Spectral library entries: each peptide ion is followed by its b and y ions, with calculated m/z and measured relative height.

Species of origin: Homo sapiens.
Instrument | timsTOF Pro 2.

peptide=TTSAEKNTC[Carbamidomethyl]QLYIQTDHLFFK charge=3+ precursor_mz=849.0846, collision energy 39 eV
361.172	41	b4
403.713	41	y6^2
490.214	9	b5
561.248	26	b10^2
574.809	62	y9^2
617.790	100	b11^2
618.309	9	b6
656.340	38	y10^2
691.393	26	y5
699.322	57	b12^2
732.352	9	b7
806.420	41	y6
819.893	33	b14^2
833.400	19	b8
907.451	34	y14^2
907.467	25	y7
964.472	24	y15^2
993.431	41	b9
1028.520	17	y16^2
1035.526	19	y8
1093.041	34	y17^2
1148.610	45	y9
1172.076	10	y19^2
1200.070	19	b20^2
1222.599	41	y20^2
1234.573	18	b11
1424.757	10	y11

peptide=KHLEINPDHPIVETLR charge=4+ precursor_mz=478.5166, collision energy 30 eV
266.161	61	b2
379.245	10	b3
389.251	45	y3
414.253	10	y7^2
508.288	19	b4
518.293	23	y4
588.822	45	y10^2
617.362	100	y5
730.446	25	y6
735.415	19	b6
827.499	91	y7
964.557	40	y8
1079.584	9	y9

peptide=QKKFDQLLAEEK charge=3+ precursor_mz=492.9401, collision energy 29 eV
276.155	22	y2
324.179	18	b5^2
351.705	20	y6^2
385.256	9	b3
405.198	38	y3
473.248	8	y8^2
476.235	100	y4
589.319	50	y5
647.351	29	b5
702.403	32	y6
830.462	30	y7

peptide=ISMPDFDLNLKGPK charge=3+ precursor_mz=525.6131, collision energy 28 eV
301.187	34	y3
429.282	100	y4
516.298	33	y9^2
542.366	64	y5
573.811	45	y10^2
622.338	88	y11^2
656.409	58	y6
687.858	15	y12^2
769.493	16	y7
884.520	18	y8
1031.588	43	y9
1146.615	18	y10
1243.668	33	y11

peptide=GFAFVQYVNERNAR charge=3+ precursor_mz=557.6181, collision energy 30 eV
205.097	54	b2
276.134	36	b3
323.175	16	y5^2
360.199	34	y3
380.196	27	y6^2
423.203	14	b4
429.731	13	y7^2
511.262	41	y8^2
516.300	27	y4
522.271	7	b5
575.292	54	y9^2
624.826	44	y10^2
698.360	92	y11^2
733.879	100	y12^2
759.386	16	y6
858.454	6	y7
1021.517	32	y8
1248.644	15	y10

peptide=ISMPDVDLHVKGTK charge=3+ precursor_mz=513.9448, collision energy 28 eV
305.182	18	y3
391.748	19	y7^2
433.277	12	y4
498.795	24	y9^2
532.345	34	y5
556.309	22	y10^2
604.835	100	y11^2
669.404	25	y6
670.356	29	y12^2
713.872	27	y13^2
782.488	25	y7
897.515	6	y8
1111.611	16	y10
1208.663	13	y11

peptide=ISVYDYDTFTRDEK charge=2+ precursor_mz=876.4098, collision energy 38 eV
201.123	97	b2
276.155	88	y2
391.182	100	y3
463.255	43	b4
578.282	72	b5
648.331	82	y5
795.400	65	y6
856.372	35	b7
896.447	40	y7
1011.474	47	y8
1104.488	18	b9
1174.537	98	y9
1289.564	17	y10
1452.628	52	y11
1476.664	77	b12
1605.707	20	b13
1638.728	22	y13

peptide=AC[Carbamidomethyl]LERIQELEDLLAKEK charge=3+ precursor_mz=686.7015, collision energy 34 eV
276.155	26	y2
345.159	97	b3
404.250	14	y3
436.226	26	b7^2
475.287	95	y4
500.748	100	b8^2
529.808	60	y9^2
557.290	81	b9^2
588.372	42	y5
594.330	31	y10^2
630.303	49	b5
658.359	35	y11^2
679.324	69	b11^2
701.456	27	y6
743.387	45	b6
792.951	13	y13^2
816.483	68	y7
857.473	30	y14^2
871.445	68	b7
914.015	92	y15^2
945.525	14	y8
994.030	36	y16^2
1000.488	43	b8
1058.609	27	y9
1242.615	27	b10
1357.642	31	b11

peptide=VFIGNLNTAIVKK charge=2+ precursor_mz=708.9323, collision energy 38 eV
247.144	47	b2
275.208	67	y2
360.228	42	b3
374.276	59	y3
417.250	100	b4
487.360	79	y4
531.293	30	b5
558.397	30	y5
644.377	38	b6
659.445	43	y6
773.488	40	y7
886.572	33	y8
930.504	27	b9
1000.615	64	y9
1057.636	87	y10
1170.720	52	y11

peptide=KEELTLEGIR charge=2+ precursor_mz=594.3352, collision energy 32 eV
345.224	30	y3
474.267	50	y4
500.271	12	b4
587.351	100	y5
601.319	29	b5
688.399	62	y6
801.483	12	y7
930.525	98	y8
1059.568	69	y9

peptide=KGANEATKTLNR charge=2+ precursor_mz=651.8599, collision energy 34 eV
257.161	44	b3
402.246	19	y3
500.246	98	b5
503.294	49	y4
571.283	69	b6
631.389	36	y5
672.331	22	b7
732.436	100	y6
800.426	46	b8
803.473	68	y7
932.516	19	y8
1046.559	39	y9
1128.601	37	b11
1174.617	42	y11